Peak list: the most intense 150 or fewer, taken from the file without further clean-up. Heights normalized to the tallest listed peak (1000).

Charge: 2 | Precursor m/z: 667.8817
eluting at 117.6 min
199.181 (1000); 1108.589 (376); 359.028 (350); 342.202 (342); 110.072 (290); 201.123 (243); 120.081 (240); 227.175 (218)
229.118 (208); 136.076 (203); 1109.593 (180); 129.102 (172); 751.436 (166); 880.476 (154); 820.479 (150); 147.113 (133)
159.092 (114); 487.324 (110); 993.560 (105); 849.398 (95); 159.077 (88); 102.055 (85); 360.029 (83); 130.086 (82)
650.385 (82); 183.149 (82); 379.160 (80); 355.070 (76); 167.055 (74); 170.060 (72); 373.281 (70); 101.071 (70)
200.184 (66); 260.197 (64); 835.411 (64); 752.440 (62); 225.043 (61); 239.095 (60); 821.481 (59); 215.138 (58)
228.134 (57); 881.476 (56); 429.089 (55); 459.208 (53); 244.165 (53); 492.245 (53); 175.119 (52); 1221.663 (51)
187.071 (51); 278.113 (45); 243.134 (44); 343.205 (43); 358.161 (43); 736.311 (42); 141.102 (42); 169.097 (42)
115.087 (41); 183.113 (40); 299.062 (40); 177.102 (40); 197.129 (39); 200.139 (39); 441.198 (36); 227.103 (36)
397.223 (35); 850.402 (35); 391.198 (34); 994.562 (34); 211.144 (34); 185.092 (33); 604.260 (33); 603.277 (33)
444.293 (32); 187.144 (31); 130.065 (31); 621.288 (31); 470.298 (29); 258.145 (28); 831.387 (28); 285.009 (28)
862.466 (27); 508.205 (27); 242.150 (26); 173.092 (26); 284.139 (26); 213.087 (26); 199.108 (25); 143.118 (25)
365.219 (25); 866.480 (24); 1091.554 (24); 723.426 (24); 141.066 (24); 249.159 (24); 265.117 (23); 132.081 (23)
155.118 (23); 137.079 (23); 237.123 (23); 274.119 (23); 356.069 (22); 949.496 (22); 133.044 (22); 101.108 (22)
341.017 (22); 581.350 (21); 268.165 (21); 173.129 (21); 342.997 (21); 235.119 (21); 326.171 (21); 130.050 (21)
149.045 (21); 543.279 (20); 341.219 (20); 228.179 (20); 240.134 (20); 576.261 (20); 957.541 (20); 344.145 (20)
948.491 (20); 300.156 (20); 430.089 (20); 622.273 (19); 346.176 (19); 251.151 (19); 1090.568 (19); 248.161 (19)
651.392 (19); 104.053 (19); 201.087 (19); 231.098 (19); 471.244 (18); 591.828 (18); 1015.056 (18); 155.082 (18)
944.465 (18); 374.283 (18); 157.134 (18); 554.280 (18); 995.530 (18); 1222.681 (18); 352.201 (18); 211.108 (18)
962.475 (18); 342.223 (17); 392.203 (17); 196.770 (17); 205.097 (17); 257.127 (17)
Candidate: IIDLETYNLLK
Probability: 99%
Precursor error: -0.4 ppm | Bond coverage: 10 of 10 | Protein match: Plectin b (plecb, A0A8C4DZ82) | Taxon: Dicentrarchus labrax | Neutral mass: 1333.749 Da | Order not fixed by the main ion series: none
Interpreted peaks:
101.108 → imm(K)
102.055 → imm(E)
129.102 → y1-H2O
130.086 → y1-NH3
136.076 → imm(Y)
137.079 → imm(Y) M+1
147.113 → y1
199.181 → a2
200.139 → int NL-CO
200.184 → a2 M+1
201.123 → int ID-CO
213.087 → int ET-H2O
215.138 → int LE-CO
227.175 → b2
228.134 → int NL
228.179 → b2 M+1
229.118 → int ID
231.098 → int ET
237.123 → int TY-CO
243.134 → int LE
260.197 → y2
265.117 → int TY
278.113 → int YN
341.219 → int NLL
342.202 → b3
343.205 → b3 M+1
358.161 → int DLE
373.281 → y3
374.283 → y3 M+1
379.160 → int TYN
391.198 → int YNL
392.203 → int YNL M+1
459.208 → int DLET
470.298 → y4-NH3
471.244 → int IDLE
487.324 → y4
492.245 → int TYNL
508.205 → int ETYN
650.385 → y5
651.392 → y5 M+1
751.436 → y6
752.440 → y6 M+1
862.466 → y7-H2O
880.476 → y7
881.476 → y7 M+1
944.465 → b8-H2O
962.475 → b8
993.560 → y8
994.562 → y8 M+1
1090.568 → y9-H2O
1091.554 → y9-NH3
1108.589 → y9
1109.593 → y9 M+1
1221.663 → y10

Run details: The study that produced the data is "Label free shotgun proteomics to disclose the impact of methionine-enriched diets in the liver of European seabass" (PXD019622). Species of origin: Dicentrarchus labrax. Sample conditions: material: liver; time: 85 days of feeding. Protein cleavage by trypsin. Measured on Q Exactive.